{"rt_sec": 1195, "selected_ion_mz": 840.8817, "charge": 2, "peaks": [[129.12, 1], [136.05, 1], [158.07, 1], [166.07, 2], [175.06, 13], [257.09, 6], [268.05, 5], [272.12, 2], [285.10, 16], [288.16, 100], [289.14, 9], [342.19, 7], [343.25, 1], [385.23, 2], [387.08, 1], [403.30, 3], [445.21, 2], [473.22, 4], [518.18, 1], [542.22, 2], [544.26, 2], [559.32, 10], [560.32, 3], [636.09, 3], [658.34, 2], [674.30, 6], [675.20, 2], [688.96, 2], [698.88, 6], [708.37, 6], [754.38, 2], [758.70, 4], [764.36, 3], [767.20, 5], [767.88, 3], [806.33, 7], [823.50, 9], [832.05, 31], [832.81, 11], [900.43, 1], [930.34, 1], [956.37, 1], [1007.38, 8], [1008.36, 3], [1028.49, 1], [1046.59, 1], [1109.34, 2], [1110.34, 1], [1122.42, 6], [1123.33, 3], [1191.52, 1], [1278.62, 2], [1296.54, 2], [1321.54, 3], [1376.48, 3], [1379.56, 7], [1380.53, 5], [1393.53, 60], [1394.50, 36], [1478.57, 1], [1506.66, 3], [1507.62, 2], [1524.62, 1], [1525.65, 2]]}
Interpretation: FHGMYQQDDRDIR
Conf.: 99%
Close rivals: none
Modified residues: none
Precursor mass error: +0.8 ppm
Residues whose order the peaks leave open: F1-H2, Q7-D8
Explained peaks:
m/z 175.06: y1
m/z 288.16: y2
m/z 403.30: y3
m/z 559.32: y4
m/z 674.30: y5
m/z 698.88: y11 2+
m/z 285.10: b2
m/z 342.19: b3
m/z 473.22: b4
m/z 636.09: b5
m/z 764.36: b6
m/z 1007.38: b8
m/z 1122.42: b9
m/z 1278.62: b10
m/z 1393.53: b11
m/z 1506.66: b12
m/z 1321.54: y10-H2O
m/z 1379.56: y11-NH3
m/z 268.05: b2-NH3
m/z 1376.48: b11-NH3
m/z 257.09: a2
m/z 445.21: a4
m/z 832.05: parent-H2O 2+
m/z 136.05: immonium Y
m/z 560.32: y4 isotope
m/z 675.20: y5 isotope
m/z 1008.36: b8 isotope
m/z 1123.33: b9 isotope
m/z 1380.53: y11-NH3 isotope
m/z 1394.50: b11 isotope
m/z 1507.62: b12 isotope

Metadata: Proteins were subjected to digestion with trypsin. Instrument used: Orbitrap Fusion. Fragmentation used: HCD. Fragments were measured at unit resolution, so match them within 0.5 m/z.